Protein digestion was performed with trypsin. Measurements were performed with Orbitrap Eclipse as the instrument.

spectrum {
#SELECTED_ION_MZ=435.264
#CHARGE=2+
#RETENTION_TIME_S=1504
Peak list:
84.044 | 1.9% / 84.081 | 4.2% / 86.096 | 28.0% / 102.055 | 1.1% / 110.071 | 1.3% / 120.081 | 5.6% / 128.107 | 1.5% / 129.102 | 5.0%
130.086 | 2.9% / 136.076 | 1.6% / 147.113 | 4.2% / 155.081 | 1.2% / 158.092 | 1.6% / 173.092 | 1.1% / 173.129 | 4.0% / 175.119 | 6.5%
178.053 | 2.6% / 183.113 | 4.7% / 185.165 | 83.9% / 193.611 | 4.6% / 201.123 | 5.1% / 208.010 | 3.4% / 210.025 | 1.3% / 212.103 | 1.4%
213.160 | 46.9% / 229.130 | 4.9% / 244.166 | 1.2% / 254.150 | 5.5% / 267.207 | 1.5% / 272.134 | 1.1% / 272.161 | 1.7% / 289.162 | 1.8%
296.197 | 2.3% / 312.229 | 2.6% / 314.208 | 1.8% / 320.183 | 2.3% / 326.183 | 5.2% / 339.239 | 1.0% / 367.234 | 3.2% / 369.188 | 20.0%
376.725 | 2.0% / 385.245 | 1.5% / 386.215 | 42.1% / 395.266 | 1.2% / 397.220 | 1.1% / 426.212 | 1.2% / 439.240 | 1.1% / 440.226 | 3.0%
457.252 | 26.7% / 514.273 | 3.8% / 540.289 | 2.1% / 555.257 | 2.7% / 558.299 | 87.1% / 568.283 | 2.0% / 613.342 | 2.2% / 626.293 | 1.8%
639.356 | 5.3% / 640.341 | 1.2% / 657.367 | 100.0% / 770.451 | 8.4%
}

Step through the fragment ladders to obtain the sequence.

Neutral mass 868.513 Da (precursor m/z 435.264, 2+).

Starting from water plus a proton (19.018), the y series reads from the C-terminus:
y1 175.119: +156.101 = R
y(n) 289.162: +114.043 = a mass that would fit N, or G + G
y(n) 386.215: +97.053 = P
y(n) 457.252: +71.037 = A
y(n) 558.299: +101.047 = T
y(n) 657.367: +99.068 = V
y(n) 770.451: +113.084 = L/I
Spacing between the final y ion and MH+: 99.07 = V

Start at 1.007 (a proton) and follow the b series from the N-terminus:
b2 213.160: +212.153 = a gap that fits L/I + V (order open)
b3 312.229: +99.069 = V

Sequence with mass gaps: VLVTAP(114.043 Da)R. Mass does not tell L from I, so L stands for either.

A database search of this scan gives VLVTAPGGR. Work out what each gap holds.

GG accounts for the 114.043 gap (calc. 114.043).
The whole peptide comes to 868.513 Da, against 868.513 measured.

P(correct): 0.99
Ion assignments: 86.10 -> Imm-L/I, 155.08 -> int PG, 158.09 -> y1-17, 173.09 -> int TA, 173.13 -> int VT-28, 175.12 -> y1, 183.11 -> int VT-18, 185.17 -> a2, 193.61 -> y4^2+, 201.12 -> int VT, 212.10 -> int PGG, 213.16 -> b2, 229.13 -> y5^2+, 254.15 -> int VTA-18, 272.13 -> y3-17, 272.16 -> int VTA, 289.16 -> y3, 296.20 -> int LVT-18, 312.23 -> b3, 314.21 -> int LVT, 320.18 -> y7-18^2+, 369.19 -> y4-17, 376.73 -> y8-18^2+, 385.25 -> int LVTA, 386.22 -> y4, 395.27 -> b4-18, 440.23 -> y5-17, 457.25 -> y5, 540.29 -> y6-18, 558.30 -> y6, 639.36 -> y7-18, 640.34 -> y7-17, 657.37 -> y7, 770.45 -> y8